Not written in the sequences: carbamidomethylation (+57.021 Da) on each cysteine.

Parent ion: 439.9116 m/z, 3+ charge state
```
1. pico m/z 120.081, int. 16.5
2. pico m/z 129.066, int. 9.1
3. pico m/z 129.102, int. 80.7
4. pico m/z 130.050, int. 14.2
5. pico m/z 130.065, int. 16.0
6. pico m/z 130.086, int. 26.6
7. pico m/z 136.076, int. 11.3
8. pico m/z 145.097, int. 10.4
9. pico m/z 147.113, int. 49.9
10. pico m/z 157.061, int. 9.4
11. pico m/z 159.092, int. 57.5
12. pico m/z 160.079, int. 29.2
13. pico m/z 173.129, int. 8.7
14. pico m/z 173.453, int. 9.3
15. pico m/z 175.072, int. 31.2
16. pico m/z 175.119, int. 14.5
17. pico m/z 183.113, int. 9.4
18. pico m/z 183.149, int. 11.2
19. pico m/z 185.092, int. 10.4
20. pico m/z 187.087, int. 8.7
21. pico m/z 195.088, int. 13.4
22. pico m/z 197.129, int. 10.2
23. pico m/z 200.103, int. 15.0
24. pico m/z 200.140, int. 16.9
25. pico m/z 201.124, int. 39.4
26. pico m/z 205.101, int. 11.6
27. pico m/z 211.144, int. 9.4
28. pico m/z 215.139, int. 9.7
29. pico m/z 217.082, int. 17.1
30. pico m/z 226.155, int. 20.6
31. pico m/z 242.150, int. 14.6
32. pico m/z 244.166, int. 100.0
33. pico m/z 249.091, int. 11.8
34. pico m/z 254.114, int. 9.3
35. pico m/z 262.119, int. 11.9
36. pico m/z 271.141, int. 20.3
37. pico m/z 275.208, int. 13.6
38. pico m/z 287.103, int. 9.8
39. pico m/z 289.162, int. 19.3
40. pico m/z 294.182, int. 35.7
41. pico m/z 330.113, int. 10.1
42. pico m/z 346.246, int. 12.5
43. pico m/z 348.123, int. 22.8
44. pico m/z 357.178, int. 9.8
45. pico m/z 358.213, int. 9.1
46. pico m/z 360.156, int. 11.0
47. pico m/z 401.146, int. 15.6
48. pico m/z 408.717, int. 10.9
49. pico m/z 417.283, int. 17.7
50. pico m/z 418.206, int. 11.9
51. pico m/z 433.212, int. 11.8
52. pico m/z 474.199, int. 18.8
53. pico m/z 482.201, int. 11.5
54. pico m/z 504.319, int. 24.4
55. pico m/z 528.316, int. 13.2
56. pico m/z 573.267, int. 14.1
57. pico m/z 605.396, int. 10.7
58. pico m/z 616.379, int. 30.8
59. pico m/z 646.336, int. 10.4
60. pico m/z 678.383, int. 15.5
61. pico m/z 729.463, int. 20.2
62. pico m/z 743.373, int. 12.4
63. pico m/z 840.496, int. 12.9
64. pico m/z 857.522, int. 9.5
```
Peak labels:
y1	147.113
y2	275.208
y3	346.246
y4	417.283
y6	616.379
y7	729.463
y8	857.522
b3	348.123
y1-H2O	129.102
y1-NH3	130.086
y5-NH3	528.316
y8-NH3	840.496
b3-H2O	330.113
a2	205.101
internal AQA	271.141
internal DIQ	357.178
Proposed peptide: MTDIQIAQAAKK
Posterior probability: 99%
PTMs: none; Elemental formula: C56H100N16O18S; Calculated mass: 1316.7122 Da; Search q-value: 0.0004; Source protein: Formate--tetrahydrofolate ligase (fhs, Q8RHF4); Species: Fusobacterium nucleatum; Precursor neutral mass: 1316.713 Da

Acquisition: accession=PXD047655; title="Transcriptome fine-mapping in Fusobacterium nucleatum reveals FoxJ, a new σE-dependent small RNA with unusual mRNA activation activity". This one is from Fusobacterium nucleatum subsp. nucleatum ATCC 23726. Conditions of this sample: strain: ATCC 23726; material: cells; genome: NZ_CP028109.1. Digest: trypsin. Recorded with HCD fragmentation (instrument: Orbitrap Fusion).